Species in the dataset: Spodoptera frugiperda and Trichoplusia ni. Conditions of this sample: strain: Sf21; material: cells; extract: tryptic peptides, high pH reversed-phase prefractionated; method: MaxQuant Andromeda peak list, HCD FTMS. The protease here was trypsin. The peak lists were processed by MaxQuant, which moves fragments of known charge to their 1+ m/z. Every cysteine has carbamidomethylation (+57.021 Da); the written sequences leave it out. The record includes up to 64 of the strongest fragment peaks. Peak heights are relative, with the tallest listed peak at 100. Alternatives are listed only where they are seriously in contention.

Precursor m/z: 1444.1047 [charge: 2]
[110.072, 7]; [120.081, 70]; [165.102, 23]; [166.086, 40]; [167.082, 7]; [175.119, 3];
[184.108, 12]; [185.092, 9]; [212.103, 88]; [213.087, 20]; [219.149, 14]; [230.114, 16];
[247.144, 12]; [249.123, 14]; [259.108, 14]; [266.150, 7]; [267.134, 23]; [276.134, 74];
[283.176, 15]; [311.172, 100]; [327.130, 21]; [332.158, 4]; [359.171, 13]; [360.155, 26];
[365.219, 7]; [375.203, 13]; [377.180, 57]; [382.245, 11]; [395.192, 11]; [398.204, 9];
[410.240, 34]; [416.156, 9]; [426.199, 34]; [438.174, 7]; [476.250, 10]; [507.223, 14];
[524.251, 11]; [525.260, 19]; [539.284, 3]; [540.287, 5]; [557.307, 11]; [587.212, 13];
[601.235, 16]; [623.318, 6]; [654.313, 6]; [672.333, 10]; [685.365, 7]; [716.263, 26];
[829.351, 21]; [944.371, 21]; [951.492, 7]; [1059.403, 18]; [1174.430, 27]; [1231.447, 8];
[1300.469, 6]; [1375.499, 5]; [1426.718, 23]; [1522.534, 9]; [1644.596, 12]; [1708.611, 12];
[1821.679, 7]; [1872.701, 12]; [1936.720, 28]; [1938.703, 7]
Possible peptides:
  YDHGQDLDDDGSGM(ox)ADIDPNVVFQTF, probability 99%
Chemical formula: C123H175N31O48S
Calculated mass: 2886.1926 Da
Intensity explained: 60%
Cleavages seen: 16 of 25
Organism: Spodoptera frugiperda
Specificity: one end was not made by the enzyme
Residues whose order the peaks leave open: Y1-H3, G4-Q5, S12-G13, A15-D16, P19-F23
Peak identities:
mz,ion
166.086,y1
267.134,y2
395.192,y3
951.492,y8
416.156,b3
601.235,b5
716.263,b6
829.351,b7
944.371,b8
1059.403,b9
1174.430,b10
1231.447,b11
1375.499,b13
1522.534,b14
1708.611,b16
1821.679,b17
1936.720,b18
249.123,y2-H2O
377.180,y3-H2O
524.251,y4-H2O
623.318,y5-H2O
1300.469,b12-H2O
1644.596,b16-CH4SO
1872.701,b18-CH4SO
311.172,PNV internal
327.130,DPN internal
375.203,VFQ internal
410.240,PNVV internal
426.199,DPNV internal
438.174,DHGQ internal
476.250,VFQT internal
557.307,PNVVF internal
685.365,PNVVFQ internal
110.072,immonium H
120.081,immonium F